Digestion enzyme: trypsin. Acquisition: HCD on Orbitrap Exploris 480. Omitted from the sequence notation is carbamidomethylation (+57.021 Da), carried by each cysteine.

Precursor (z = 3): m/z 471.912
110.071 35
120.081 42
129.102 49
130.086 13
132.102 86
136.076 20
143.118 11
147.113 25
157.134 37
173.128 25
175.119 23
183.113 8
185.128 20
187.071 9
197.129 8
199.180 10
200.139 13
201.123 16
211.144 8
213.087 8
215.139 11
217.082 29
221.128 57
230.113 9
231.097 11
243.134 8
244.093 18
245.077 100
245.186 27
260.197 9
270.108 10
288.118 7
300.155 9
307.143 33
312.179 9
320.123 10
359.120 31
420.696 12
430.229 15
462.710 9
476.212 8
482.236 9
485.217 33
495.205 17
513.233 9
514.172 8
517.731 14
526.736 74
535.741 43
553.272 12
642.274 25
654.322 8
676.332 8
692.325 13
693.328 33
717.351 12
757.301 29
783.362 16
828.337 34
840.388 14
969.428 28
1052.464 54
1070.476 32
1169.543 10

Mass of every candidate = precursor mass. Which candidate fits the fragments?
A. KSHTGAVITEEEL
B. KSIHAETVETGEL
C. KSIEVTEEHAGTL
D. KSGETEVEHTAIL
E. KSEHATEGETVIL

Choose E, KSEHATEGETVIL.

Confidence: 0.99
Labelled peaks: {"132.102": "y1", "245.186": "y2", "482.236": "b4", "553.272": "b5", "654.322": "b6", "783.362": "b7", "840.388": "b8", "420.696": "b8++", "969.428": "b9", "485.217": "b9++", "1070.476": "b10", "535.741": "b10++", "1169.543": "b11", "476.212": "b9-H2O++", "1052.464": "b10-H2O", "526.736": "b10-H2O++", "270.108": "internal-TEG-H2O", "288.118": "internal-TEG", "110.071": "Imm-H"}